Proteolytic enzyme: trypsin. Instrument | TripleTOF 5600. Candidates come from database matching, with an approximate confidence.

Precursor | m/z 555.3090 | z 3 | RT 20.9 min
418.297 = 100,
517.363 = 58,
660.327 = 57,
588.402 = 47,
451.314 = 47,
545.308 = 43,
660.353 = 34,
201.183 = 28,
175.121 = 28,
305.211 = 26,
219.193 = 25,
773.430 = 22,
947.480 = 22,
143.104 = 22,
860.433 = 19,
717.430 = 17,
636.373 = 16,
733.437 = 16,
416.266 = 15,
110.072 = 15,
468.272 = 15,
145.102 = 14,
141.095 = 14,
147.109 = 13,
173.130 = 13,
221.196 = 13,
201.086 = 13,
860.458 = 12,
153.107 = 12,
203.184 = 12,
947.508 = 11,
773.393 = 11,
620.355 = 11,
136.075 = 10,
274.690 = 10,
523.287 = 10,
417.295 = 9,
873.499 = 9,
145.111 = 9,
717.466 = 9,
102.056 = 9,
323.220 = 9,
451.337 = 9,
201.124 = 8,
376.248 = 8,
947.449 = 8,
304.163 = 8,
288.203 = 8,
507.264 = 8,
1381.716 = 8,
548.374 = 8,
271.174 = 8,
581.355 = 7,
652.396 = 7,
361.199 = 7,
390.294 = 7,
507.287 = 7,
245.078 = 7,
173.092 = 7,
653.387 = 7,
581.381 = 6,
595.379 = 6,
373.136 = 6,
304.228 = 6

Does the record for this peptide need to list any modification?
Yes, the peptide is modified: an iTRAQ 8-plex tag on the N-terminus.

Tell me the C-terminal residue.
R (arginine).

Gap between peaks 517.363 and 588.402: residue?
The residue mass of alanine (A) is 71.037, which matches the gap of 71.039.

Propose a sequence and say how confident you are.
#1 [+304.2054]-LVAESSIDEQIR: 99%

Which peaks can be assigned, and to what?
102.056,Imm-E
173.092,int(AE-CO)
173.130,int(SI-CO)
175.121,y1
201.086,int(AE)
201.124,int(SI)
245.078,int(DE)
271.174,y2-NH3
288.203,y2
305.211,cleaved tag
373.136,int(DEQ)
390.294,a1
416.266,y3
418.297,b1
517.363,b2
545.308,y4
588.402,b3
660.327,y5
773.430,y6
860.458,y7
873.499,b6-H2O
947.480,y8

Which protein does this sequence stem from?
Importin N-terminal domain-containing protein (Ahy_B06g081499, A0A444YLH2), residues 49 to 60.